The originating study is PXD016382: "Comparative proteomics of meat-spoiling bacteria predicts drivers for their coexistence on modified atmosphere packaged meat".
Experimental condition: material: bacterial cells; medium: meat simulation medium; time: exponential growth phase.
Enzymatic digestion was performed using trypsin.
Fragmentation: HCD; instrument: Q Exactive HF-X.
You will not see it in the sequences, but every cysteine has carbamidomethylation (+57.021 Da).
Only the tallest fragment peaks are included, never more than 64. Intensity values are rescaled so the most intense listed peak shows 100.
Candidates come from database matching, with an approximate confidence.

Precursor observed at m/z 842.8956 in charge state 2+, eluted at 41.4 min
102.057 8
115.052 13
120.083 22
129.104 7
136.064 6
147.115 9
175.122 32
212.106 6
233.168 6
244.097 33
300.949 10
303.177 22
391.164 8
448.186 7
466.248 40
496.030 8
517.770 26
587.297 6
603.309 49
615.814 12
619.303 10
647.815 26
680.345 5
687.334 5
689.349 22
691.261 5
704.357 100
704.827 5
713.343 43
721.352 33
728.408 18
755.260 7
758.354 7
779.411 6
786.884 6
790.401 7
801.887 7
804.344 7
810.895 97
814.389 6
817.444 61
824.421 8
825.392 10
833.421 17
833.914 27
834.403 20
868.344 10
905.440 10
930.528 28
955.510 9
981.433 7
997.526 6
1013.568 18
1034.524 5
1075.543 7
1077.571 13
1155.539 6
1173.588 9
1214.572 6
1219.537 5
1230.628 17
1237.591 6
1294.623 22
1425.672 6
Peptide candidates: {"GGEFGCM(ox)IITHYQR": 0.99}
Elemental formula: C72H109N21O22S2 | Calculated monoisotopic mass: 1683.7497 Da | Cleavages seen: 13 of 13 | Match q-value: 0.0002 | Protein's organism: Brochothrix thermosphacta | Measured neutral mass: 1683.777 Da | Order not fixed by the main ion series: none
Assignments:
- immonium E, 102.057
- b2, 115.052
- immonium F, 120.083
- y1, 175.122
- b3, 244.097
- y2, 303.177
- b4, 391.164
- b5, 448.186
- y3, 466.248
- y4, 603.309
- y10-CH4SO²⁺, 615.814
- y9²⁺, 619.303
- y10²⁺, 647.815
- y5-NH3, 687.334
- y11-CH4SO²⁺, 689.349
- b7-CH4SO, 691.261
- y5, 704.357
- y11²⁺, 721.352
- b7, 755.260
- b8-CH4SO, 804.344
- precursor-CH4SO²⁺, 810.895
- y13²⁺, 814.389
- y6, 817.444
- b8, 868.344
- y7, 930.528
- b9, 981.433
- y8-CH4SO, 1013.568
- y8, 1077.571
- b11-CH4SO, 1155.539
- b11, 1219.537
- y10-CH4SO, 1230.628
- y9, 1237.591
- y10, 1294.623